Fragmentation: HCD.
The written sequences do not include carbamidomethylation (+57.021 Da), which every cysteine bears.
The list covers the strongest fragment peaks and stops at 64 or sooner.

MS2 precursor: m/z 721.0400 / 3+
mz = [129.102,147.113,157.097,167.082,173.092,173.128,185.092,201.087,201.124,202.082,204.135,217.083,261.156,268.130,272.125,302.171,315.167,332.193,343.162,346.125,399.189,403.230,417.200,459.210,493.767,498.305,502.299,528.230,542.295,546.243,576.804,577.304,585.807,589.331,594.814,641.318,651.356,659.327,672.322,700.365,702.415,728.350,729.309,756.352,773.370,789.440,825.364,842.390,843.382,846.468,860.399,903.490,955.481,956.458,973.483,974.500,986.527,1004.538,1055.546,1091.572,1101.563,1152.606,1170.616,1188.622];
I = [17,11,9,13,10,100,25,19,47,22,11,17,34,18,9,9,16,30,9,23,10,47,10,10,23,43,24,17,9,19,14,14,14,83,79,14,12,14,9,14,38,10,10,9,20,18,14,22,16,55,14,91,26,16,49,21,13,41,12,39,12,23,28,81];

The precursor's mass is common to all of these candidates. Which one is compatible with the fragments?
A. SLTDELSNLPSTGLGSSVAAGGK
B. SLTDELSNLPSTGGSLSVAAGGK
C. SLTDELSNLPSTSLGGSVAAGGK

B, SLTDELSNLPSTGGSLSVAAGGK.

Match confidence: confident
Assignments: a2 = 173.128, y11 = 903.490, y7 = 589.331, y14 = 1188.622, y14(2+) = 594.814, y10 = 846.468, b9 = 973.483, y5 = 403.230, b2 = 201.124, y12 = 1004.538, y13 = 1091.572, y8 = 702.415, y3 = 261.156, y4 = 332.193, y14-H2O = 1170.616, b9-H2O = 955.481, int. PS = 185.092, y6 = 502.299, y12-H2O(2+) = 493.767, int. TDE = 346.125, int. SN = 202.082, b8-H2O = 842.390, b5 = 546.243, y9 = 789.440, b5-H2O = 528.230, int. TD = 217.083, y1-H2O = 129.102, y4-NH3 = 315.167, b8-NH3 = 843.382, b9-NH3 = 956.458, b6-H2O = 641.318, b8 = 860.399, y14-H2O(2+) = 585.807, b6 = 659.327, int. PS-H2O = 167.082, y12-H2O = 986.527, y15(2+) = 651.356, y2 = 204.135, y1 = 147.113, b7-H2O = 728.350, b4-H2O = 399.189, b4 = 417.200, int. LTDE = 459.210, b3 = 302.171, int. PS-CO = 157.097, int. PSTG = 343.162